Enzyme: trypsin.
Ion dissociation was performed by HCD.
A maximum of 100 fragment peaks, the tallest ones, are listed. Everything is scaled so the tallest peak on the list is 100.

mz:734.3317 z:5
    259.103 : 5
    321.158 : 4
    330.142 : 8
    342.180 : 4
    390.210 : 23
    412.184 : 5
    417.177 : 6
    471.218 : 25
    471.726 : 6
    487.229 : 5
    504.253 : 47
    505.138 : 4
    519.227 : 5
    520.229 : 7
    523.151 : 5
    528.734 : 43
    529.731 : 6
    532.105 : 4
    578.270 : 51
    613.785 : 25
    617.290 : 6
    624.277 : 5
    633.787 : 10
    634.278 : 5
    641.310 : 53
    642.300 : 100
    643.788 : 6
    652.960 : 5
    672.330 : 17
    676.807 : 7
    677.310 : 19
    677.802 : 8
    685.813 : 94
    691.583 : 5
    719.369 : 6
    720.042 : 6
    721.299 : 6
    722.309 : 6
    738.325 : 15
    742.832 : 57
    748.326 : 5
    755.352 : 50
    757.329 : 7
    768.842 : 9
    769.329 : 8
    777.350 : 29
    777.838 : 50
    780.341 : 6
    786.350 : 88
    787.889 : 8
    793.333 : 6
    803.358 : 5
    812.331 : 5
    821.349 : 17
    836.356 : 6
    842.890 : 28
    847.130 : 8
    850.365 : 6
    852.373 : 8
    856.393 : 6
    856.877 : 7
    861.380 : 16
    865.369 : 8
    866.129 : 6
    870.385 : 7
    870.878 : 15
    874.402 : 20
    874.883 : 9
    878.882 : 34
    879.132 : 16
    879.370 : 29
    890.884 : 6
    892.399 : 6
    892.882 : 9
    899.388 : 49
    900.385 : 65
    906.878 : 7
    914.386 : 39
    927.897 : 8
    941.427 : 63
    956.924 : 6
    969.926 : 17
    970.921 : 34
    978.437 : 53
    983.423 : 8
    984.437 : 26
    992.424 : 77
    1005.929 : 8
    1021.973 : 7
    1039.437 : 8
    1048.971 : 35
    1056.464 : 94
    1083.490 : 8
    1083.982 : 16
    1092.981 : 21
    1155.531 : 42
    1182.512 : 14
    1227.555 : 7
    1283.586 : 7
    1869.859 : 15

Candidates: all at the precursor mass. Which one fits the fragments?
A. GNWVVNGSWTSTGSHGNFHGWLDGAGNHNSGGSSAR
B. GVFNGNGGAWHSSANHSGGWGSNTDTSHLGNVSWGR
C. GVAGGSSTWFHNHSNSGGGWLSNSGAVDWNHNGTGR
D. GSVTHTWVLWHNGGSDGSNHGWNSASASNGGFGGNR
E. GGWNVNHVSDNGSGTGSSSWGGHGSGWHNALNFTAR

It is C, GVAGGSSTWFHNHSNSGGGWLSNSGAVDWNHNGTGR. b and y ions with a match: 4 for A, 0 for B, 27 for C, 1 for D and 0 for E.

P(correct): 0.99
Labelled peaks:
mz,ion
390.21,y(4)
504.25,y(5)
641.31,y(6)
321.16,y(6) 2+
755.35,y(7)
941.43,y(8)
471.22,y(8) 2+
1056.46,y(9)
528.73,y(9) 2+
1155.53,y(10)
578.27,y(10) 2+
613.79,y(11) 2+
1283.59,y(12)
642.30,y(12) 2+
685.81,y(13) 2+
742.83,y(14) 2+
786.35,y(15) 2+
842.89,y(16) 2+
748.33,y(22) 3+
777.35,y(23) 3+
342.18,b(5)
617.29,b(8)
803.36,b(9)
870.88,b(18) 2+
899.39,b(19) 2+
992.42,b(20) 2+
1048.97,b(21) 2+
487.23,y(5)-NH3
624.28,y(6)-NH3
738.33,y(7)-NH3
1039.44,y(9)-NH3
520.23,y(9)-NH3 2+
633.79,y(12)-NH3 2+
676.81,y(13)-H2O 2+
677.31,y(13)-NH3 2+
777.84,y(15)-NH3 2+
984.44,y(19)-NH3 2+
890.88,b(19)-NH3 2+
983.42,b(20)-H2O 2+
1083.49,b(22)-H2O 2+
1083.98,b(22)-NH3 2+
259.10,NSG internal
330.14,NSGA internal